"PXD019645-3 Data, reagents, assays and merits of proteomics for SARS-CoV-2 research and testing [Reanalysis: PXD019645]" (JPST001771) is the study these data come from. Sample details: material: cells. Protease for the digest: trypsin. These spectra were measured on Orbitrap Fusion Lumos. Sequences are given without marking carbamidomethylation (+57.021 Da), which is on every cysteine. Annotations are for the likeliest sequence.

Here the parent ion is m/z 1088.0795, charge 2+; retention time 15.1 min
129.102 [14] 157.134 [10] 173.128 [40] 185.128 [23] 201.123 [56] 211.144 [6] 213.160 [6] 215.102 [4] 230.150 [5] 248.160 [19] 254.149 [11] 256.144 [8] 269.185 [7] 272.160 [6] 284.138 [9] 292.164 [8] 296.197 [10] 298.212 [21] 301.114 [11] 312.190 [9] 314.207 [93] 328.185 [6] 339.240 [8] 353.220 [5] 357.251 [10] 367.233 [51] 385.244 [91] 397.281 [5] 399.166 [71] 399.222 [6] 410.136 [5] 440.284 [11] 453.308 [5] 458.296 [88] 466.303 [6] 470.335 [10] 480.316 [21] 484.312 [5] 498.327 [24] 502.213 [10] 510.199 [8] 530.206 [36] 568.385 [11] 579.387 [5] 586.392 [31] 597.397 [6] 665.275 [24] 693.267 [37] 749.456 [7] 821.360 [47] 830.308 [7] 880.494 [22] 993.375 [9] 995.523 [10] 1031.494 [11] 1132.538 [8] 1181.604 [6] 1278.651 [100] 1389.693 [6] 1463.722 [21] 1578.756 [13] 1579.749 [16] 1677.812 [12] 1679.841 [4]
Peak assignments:
248.160  y2+
458.296  y4+
586.392  y5+
749.456  y6+
880.494  y7+
995.523  y8+
1181.604  y9+
1278.651  y10+
1463.722  y12+
1578.756  y13+
201.123  b2+
314.207  b3+
385.244  b4+
498.327  b5+
597.397  b6+
129.102  y1-H2O+
230.150  y2-H2O+
440.284  y4-H2O+
568.385  y5-H2O+
1389.693  y11-NH3+
296.197  b3-H2O+
367.233  b4-H2O+
480.316  b5-H2O+
579.387  b6-H2O+
173.128  a2+
357.251  a4+
470.335  a5+
157.134  int(LA-CO)
185.128  int(LA)
211.144  int(PL)
213.160  int(LV)
215.102  int(VD)
256.144  int(PW-CO)
284.138  int(PW)
292.164  int(YK)
298.212  int(ILA)
301.114  int(DGQ)
312.190  int(PLT)
328.185  int(LVD)
339.240  int(KPL)
397.281  int(LALV)
399.166  int(PWD)
399.222  int(ALVD)
410.136  int(DMY)
530.206  int(PWDM)
693.267  int(PWDMY)
821.360  int(PWDMYK)
1579.749  y13+ isotope
Candidate: SILALVDGQPWDMYKPLTK
Chance of being right: 0.99
Chemical formula: C101H159N23O28S; Monoisotopic mass: 2174.1446 Da; Error: -0.1 ppm